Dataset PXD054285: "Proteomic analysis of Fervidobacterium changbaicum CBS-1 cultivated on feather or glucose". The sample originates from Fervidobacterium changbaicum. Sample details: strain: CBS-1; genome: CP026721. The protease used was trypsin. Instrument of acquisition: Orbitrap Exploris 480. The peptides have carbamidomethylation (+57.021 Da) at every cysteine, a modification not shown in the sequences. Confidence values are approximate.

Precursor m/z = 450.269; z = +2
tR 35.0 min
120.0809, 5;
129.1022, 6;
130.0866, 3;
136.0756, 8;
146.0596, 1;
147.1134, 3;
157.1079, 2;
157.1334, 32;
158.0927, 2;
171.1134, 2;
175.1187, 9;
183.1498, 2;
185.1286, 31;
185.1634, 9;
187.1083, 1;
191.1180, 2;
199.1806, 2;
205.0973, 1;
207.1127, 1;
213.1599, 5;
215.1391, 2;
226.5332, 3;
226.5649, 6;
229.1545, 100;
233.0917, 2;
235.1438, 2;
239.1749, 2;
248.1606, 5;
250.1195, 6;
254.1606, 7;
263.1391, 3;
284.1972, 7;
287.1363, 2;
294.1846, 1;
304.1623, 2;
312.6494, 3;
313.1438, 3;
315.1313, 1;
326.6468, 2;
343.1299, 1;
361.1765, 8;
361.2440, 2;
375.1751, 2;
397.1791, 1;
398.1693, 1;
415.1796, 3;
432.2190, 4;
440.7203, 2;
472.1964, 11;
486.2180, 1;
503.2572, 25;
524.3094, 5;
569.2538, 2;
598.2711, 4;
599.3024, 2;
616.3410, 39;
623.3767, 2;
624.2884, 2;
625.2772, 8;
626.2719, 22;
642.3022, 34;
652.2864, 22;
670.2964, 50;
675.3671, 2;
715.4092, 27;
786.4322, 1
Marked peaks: {"616.3410": "y5+", "157.1334": "a2+", "185.1286": "b2+", "715.4092": "y6+", "503.2572": "y4+", "175.1187": "y1+", "284.1972": "b3+", "432.2190": "y3+", "157.1079": "y1-H2O+", "287.1363": "y2-NH3+", "158.0927": "y1-NH3+", "304.1623": "y2+"}
Possible sequences:
1. ALVLAQER	confident, 99%
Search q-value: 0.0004
Protein match: ATP-dependent protease ATPase subunit HslU (hslU, A0ABX5QTI0)
Residues: 267-274
Observed mass: 898.523 Da